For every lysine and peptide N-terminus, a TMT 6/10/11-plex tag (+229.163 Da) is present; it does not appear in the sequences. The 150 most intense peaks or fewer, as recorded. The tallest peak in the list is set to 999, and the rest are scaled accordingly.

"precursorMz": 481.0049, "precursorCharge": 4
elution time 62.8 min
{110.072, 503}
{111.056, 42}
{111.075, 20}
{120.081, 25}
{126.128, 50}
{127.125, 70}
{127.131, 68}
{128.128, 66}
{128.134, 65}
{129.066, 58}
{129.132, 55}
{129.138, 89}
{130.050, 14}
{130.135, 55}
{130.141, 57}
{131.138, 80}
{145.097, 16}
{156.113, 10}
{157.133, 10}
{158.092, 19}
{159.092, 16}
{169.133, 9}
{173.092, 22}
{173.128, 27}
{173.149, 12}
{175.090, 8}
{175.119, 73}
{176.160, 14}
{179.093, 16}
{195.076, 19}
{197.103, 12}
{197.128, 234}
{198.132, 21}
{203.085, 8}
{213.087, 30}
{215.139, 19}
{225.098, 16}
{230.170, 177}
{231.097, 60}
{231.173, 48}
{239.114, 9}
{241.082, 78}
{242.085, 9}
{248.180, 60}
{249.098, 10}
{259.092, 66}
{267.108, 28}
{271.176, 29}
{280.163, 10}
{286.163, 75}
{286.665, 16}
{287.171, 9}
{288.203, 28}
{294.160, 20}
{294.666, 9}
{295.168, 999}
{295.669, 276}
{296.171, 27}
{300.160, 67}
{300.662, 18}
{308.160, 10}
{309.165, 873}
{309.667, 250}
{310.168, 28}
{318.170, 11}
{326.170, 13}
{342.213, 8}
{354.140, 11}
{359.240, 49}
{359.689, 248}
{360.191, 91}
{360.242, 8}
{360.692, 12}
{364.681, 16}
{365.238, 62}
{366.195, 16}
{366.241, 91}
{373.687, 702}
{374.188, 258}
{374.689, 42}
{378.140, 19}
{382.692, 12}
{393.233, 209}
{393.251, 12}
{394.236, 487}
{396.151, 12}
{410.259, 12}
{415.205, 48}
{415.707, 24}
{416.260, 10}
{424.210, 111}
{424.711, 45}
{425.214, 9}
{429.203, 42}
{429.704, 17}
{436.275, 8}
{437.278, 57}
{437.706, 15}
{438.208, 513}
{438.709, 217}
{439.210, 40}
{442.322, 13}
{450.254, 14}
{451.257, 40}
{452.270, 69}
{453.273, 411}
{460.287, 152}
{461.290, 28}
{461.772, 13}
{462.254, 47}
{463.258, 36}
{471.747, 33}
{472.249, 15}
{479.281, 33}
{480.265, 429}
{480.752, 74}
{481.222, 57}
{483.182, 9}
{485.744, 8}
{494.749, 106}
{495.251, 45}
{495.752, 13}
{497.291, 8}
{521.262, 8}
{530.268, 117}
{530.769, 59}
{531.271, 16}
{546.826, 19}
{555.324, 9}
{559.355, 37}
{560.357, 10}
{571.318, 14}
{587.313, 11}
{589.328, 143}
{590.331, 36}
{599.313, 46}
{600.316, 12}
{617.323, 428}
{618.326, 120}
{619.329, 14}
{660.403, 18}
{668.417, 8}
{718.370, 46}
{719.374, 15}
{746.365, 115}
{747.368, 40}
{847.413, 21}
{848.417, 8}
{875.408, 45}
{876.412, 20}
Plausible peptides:
1) YSHEEIAMATVTALR	high
PTMs: only the fixed ones
Chemical formula: C81[13C]4H138N21[15N]O26S
Theoretical neutral mass: 1919.9978 Da
Intensity explained: 61%
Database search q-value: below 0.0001
Protein: Fructose-bisphosphate aldolase (ALDOA, A0A3Q2L254)
Position in protein: 288-302
Taxon: Equus caballus
Neutral mass: 1919.990 Da
Order not fixed by the main ion series: S2-H3, M8-A9
Matched peaks: 175.12 is y1; 288.20 is y2; 359.24 is y3; 460.29 is y4; 559.36 is y5; 660.40 is y6; 393.23 is b1; 617.32 is b3; 309.17 is b3++; 746.37 is b4; 373.69 is b4++; 875.41 is b5; 438.21 is b5++; 494.75 is b6++; 530.27 is b7++; 158.09 is y1-NH3; 271.18 is y2-NH3; 342.21 is y3-NH3; 462.25 is b2-H2O; 599.31 is b3-H2O; 300.16 is b3-H2O++; 364.68 is b4-H2O++; 429.20 is b5-H2O++; 485.74 is b6-H2O++; 521.26 is b7-H2O++; 365.24 is a1; 452.27 is a2; 589.33 is a3; 718.37 is a4; 847.41 is a5; 145.10 is internal AT-CO; 173.09 is internal AT; 175.09 is internal AM-CO; 197.10 is internal SH-CO; 203.09 is internal AM; 225.10 is internal SH; 231.10 is internal EE-CO; 239.11 is internal HE-CO; 241.08 is internal EE-H2O; 249.10 is internal HE-H2O; 259.09 is internal EE; 267.11 is internal HE; 354.14 is internal SHE; 378.14 is internal HEE-H2O; 396.15 is internal HEE; 483.18 is internal SHEE; 110.07 is immonium H; 230.17 is intact tag; 126.13 is tag reporter; 127.13 is tag reporter; 127.13 is tag reporter; 128.13 is tag reporter; 128.13 is tag reporter; 129.13 is tag reporter; 129.14 is tag reporter; 130.14 is tag reporter; 130.14 is tag reporter; 131.14 is tag reporter; 111.08 is immonium H isotope; 231.17 is intact tag isotope; 242.09 is internal EE-H2O isotope; 300.66 is b3-H2O++ isotope; 309.67 is b3++ isotope; 310.17 is b3++ 2nd isotope; 360.24 is y3 isotope; 374.19 is b4++ isotope; 374.69 is b4++ 2nd isotope; 429.70 is b5-H2O++ isotope; 438.71 is b5++ isotope; 439.21 is b5++ 2nd isotope; 461.29 is y4 isotope; 495.25 is b6++ isotope; 495.75 is b6++ 2nd isotope; 530.77 is b7++ isotope; 531.27 is b7++ 2nd isotope; 560.36 is y5 isotope; 590.33 is a3 isotope; 600.32 is b3-H2O isotope; 618.33 is b3 isotope; 619.33 is b3 2nd isotope; 719.37 is a4 isotope; 747.37 is b4 isotope; 848.42 is a5 isotope; 876.41 is b5 isotope

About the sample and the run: The origin of the sample is Equus caballus. The study asks which molecular changes drive myofibrillar myopathy (MFM) in Warmblood horses. Gluteus medius biopsies from 5 MFM and 4 control Warmblood horses were profiled by TMT10 quantitative proteomics alongside a separate mRNA-seq dataset. Snap-frozen gluteal muscle in RIPA buffer; FASP trypsin digest; C18 desalting; TMT10 labelling, pooled; OFFGEL fractionation into 12 fractions; EASY-nLC 1200 C18 nano-LC; Q Exactive HF-X, top 20 HCD. Sample conditions: strain: Warmblood; material: gluteus medius muscle; mixed groups: myofibrillar myopathy and control horses in one TMT10 set; extract: RIPA buffer protein extract, tryptic peptides. Proteolysis was carried out with trypsin.